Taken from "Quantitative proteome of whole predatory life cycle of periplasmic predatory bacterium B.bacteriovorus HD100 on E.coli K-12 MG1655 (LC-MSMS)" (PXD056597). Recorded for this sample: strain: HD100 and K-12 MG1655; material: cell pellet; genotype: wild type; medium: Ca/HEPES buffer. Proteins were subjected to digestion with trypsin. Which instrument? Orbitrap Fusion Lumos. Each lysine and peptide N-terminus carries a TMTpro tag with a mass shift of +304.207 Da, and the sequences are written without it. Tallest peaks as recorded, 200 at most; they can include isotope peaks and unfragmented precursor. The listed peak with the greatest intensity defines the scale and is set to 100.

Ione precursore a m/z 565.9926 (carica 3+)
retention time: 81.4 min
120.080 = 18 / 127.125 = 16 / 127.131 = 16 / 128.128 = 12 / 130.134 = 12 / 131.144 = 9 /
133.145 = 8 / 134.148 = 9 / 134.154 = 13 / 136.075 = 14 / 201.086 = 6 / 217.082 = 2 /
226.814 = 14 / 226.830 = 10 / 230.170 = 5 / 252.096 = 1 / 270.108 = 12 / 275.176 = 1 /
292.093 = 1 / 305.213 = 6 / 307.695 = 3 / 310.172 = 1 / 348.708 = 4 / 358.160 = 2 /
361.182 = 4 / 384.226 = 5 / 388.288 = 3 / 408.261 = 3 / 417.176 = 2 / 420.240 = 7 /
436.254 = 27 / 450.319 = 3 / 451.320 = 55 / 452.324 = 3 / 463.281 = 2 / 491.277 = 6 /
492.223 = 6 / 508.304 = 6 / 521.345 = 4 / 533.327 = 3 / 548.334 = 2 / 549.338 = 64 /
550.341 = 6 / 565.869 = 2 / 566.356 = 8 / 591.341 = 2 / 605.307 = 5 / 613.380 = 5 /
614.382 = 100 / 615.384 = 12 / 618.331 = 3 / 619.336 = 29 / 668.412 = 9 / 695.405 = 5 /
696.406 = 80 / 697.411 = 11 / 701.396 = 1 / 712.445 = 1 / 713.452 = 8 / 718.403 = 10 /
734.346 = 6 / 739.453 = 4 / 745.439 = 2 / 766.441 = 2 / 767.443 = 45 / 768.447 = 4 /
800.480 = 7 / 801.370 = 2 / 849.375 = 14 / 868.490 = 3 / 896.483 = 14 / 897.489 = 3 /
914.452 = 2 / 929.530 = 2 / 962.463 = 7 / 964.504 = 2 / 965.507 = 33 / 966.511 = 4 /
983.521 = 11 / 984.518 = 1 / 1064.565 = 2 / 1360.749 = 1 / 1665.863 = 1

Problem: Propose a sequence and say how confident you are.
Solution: MLFAESVYK
How sure: secure

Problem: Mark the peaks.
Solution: 451.320 (y(1)); 614.382 (y(2)); 307.695 (y(2)++); 713.452 (y(3)); 800.480 (y(4)); 929.530 (y(5)); 436.254 (b(1)); 549.338 (b(2)); 696.406 (b(3)); 767.443 (b(4)); 896.483 (b(5)); 983.521 (b(6)); 965.507 (b(6)-H2O); 1064.565 (b(7)-H2O); 408.261 (a(1)); 521.345 (a(2)); 668.412 (a(3)); 739.453 (a(4)); 868.490 (a(5)); 201.086 (AE internal); 217.082 (ES internal); 120.080 (imm(F)); 136.075 (imm(Y)); 305.213 (intact tag); 127.125 (reporter); 127.131 (reporter); 128.128 (reporter); 130.134 (reporter); 131.144 (reporter); 133.145 (reporter); 134.148 (reporter); 134.154 (reporter); 452.324 (y(1) isotope); 550.341 (b(2) isotope); 615.384 (y(2) isotope); 697.411 (b(3) isotope); 768.447 (b(4) isotope); 897.489 (b(5) isotope); 966.511 (b(6)-H2O isotope); 984.518 (b(6) isotope)

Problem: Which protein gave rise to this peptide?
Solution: Xaa-Pro aminopeptidase (pepP, Q6MN88), residues 1 to 9.